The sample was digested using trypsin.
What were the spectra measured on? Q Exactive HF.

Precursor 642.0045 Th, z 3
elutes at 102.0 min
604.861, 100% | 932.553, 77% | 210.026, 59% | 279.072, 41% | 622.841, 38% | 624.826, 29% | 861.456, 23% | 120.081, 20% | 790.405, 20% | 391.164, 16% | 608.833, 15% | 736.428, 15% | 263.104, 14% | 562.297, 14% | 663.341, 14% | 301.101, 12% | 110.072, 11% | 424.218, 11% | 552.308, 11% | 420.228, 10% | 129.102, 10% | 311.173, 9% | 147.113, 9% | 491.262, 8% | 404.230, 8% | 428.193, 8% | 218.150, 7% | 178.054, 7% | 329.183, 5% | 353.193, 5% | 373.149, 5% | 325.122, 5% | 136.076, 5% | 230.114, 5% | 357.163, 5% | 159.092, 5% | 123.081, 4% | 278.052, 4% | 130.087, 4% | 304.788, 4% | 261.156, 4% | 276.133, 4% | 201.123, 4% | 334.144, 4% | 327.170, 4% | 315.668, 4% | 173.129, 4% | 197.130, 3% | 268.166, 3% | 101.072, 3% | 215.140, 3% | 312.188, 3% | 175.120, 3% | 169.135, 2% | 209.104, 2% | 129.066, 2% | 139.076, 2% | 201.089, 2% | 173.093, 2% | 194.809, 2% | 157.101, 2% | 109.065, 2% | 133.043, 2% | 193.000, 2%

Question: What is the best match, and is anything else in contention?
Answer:
- GAFDIGATVC(+57.02)PVAIKYNK (confidence 99%)

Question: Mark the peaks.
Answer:
ion	m/z
a2	101.072
F immonium	120.081
b2	129.066
y1-H2O	129.102
y1-NH3	130.087
C(cam) immonium	133.043
Y immonium	136.076
y1	147.113
internal-GAT	230.114
y2	261.156
internal-PVA	268.166
b3	276.133
internal-GATV	329.183
b4-H2O	373.149
b4	391.164
y3	424.218
internal-C(+57.02)PVA	428.193
y4	552.308
y6	736.428
y8	932.553

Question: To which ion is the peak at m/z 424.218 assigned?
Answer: The identity of the m/z 424.218 peak is y3: the last 3 residues (YNK), charge 1+.

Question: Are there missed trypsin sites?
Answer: 1 in total, after K15.